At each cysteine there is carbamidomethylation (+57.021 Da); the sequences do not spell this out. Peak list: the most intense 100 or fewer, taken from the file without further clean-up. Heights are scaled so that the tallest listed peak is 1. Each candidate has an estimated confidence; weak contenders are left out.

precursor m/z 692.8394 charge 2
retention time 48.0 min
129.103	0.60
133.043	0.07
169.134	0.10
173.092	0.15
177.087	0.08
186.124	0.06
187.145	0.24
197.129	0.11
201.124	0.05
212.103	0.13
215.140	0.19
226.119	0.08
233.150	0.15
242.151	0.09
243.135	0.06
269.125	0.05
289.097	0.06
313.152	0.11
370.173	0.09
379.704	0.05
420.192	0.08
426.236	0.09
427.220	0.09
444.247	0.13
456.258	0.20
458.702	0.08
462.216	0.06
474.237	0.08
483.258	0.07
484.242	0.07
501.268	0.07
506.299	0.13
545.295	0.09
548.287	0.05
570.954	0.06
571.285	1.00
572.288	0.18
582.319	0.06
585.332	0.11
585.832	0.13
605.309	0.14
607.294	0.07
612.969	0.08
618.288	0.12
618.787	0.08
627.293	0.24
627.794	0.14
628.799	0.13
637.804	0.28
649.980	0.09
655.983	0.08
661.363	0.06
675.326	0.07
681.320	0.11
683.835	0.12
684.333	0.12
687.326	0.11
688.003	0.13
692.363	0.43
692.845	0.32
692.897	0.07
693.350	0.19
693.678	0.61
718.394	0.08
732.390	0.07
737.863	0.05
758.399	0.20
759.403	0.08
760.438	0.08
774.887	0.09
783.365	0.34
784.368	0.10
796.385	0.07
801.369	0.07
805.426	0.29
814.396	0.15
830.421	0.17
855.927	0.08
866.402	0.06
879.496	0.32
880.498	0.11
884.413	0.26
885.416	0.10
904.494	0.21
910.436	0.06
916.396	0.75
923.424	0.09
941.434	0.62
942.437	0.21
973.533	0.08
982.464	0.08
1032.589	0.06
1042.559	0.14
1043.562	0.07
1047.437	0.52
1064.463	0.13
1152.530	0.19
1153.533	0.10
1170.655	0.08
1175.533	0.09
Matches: {"DRALDPDTGPNTL": "99%"}
Molecular formula: C57H93N17O23; Calculated mass: 1383.6630 Da; Mass error: +0.9 ppm; Backbone bonds with an ion: 7 of 12; From protein: Protocadherin-12 (PCDH12, Q9NPG4)
Annotation:
215.140  y2-H2O
233.150  y2
269.125  internal GPN
313.152  internal PNT
370.173  internal TGPN
426.236  y4-H2O
427.220  y4-NH3
444.247  y4
456.258  b4
462.216  b9-H2O++
483.258  y5-H2O
484.242  y5-NH3
501.268  y5
571.285  b5
572.288  b5 isotope
618.288  b12-H2O++
618.787  b12-H2O++ isotope
627.293  b12++
627.794  b12++ isotope
683.835  p-H2O++
684.333  p-NH3++
692.845  p++
693.350  p++ isotope
783.365  b7
784.368  b7 isotope
796.385  y8-H2O
814.396  y8
866.402  b8-H2O
884.413  b8
885.416  b8 isotope
923.424  b9-H2O
941.434  b9
942.437  b9 isotope
1152.530  b11
1153.533  b11 isotope

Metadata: The sample analysed here came from Homo sapiens. Sample conditions: method: Orbitrap Fusion Lumos, chymotrypsin digest, EThcD. Digestion enzyme: chymotrypsin. Fragmentation type: HCD.